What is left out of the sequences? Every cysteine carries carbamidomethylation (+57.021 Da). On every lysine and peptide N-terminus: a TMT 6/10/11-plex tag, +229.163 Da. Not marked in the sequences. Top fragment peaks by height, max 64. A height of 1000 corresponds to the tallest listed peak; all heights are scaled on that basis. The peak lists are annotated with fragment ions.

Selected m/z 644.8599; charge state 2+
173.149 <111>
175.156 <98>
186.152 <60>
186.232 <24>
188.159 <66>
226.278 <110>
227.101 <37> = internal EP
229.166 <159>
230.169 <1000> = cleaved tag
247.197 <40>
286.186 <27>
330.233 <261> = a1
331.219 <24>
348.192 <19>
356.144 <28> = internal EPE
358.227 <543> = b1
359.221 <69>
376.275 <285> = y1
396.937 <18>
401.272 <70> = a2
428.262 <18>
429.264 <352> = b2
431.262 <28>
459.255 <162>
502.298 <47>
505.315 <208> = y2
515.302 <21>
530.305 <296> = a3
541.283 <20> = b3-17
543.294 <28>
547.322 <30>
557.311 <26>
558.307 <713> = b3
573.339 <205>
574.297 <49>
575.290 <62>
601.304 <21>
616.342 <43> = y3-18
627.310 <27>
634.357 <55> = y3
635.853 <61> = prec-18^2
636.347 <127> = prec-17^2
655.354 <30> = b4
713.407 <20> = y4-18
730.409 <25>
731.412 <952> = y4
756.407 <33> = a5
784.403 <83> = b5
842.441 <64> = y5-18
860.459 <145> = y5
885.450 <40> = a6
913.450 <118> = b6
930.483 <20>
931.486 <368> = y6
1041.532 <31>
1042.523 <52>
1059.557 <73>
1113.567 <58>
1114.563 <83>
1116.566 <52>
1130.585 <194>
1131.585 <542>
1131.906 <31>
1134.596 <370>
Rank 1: QAEPEEK
Confidence: firm
Modified residues: only the fixed ones
Chemical formula: C50[13C]8H95N11[15N]2O19
Precursor error: -1.8 ppm
From protein: SR-related and CTD-associated factor 8 (SCAF8, Q9UPN6)
Neutral mass: 1287.705 Da
Residues the ladder does not order: none

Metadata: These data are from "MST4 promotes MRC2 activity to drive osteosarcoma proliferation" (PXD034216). Biological source: Homo sapiens. Experimental condition: strain: SaOS-2; material: osteosarcoma cells; tmt mix: MST4 overexpression and empty vector control, three replicates each. The peptides come from proteins digested with trypsin. Note that the data were acquired on Orbitrap Fusion with HCD fragmentation.